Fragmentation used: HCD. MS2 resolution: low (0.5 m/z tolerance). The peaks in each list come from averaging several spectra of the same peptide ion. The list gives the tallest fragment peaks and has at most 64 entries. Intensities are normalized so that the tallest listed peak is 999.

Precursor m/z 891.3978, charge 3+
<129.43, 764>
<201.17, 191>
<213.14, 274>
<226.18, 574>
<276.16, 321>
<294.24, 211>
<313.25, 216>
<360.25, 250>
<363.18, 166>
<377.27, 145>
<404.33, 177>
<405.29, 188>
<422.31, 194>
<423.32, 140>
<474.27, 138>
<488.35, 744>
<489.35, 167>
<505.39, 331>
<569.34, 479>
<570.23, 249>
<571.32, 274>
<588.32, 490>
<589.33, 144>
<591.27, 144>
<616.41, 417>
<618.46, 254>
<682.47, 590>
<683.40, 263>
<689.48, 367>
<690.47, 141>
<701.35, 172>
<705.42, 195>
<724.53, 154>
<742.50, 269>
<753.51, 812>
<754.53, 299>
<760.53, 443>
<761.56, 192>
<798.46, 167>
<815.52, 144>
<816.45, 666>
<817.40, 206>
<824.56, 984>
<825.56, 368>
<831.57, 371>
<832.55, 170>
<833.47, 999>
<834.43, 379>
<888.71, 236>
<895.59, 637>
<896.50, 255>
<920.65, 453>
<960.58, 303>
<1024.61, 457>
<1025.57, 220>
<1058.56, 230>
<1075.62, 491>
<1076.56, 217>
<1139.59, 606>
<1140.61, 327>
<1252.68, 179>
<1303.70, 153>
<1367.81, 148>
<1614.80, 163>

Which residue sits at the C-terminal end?
It is lysine (K).

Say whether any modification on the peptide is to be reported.
Yep: carbamidomethylation on C2, carbamidomethylation on C11 and oxidation on M20.

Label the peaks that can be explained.
201.17: b2-NH3 | 294.24: y2 | 377.27: y6++ | 404.33: y3-H2O | 405.29: y3-NH3 | 422.31: y3 | 569.34: y4 | 682.47: y5 | 683.40: y5 13C | 705.42: b6 | 753.51: y6 | 754.53: y6 13C | 815.52: b7-H2O | 824.56: y7 | 825.56: y7 13C | 833.47: b7 | 834.43: b7 13C | 895.59: y8 | 896.50: y8 13C | 920.65: y16++ | 960.58: b17++ | 1024.61: y9 | 1025.57: y9 13C | 1058.56: b9 | 1139.59: y10 | 1140.61: y10 13C | 1252.68: y11 | 1367.81: y12 | 1614.80: y14

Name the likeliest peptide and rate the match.
GC(cam)KPDFQPQSC(cam)DLDEAAALM(ox)QFK
Estimated confidence: high

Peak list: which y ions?
y2, y3, y4, y5, y6, y7, y8, y9, y10, y11, y12, y14 and y16.

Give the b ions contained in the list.
b6, b7, b9 and b17.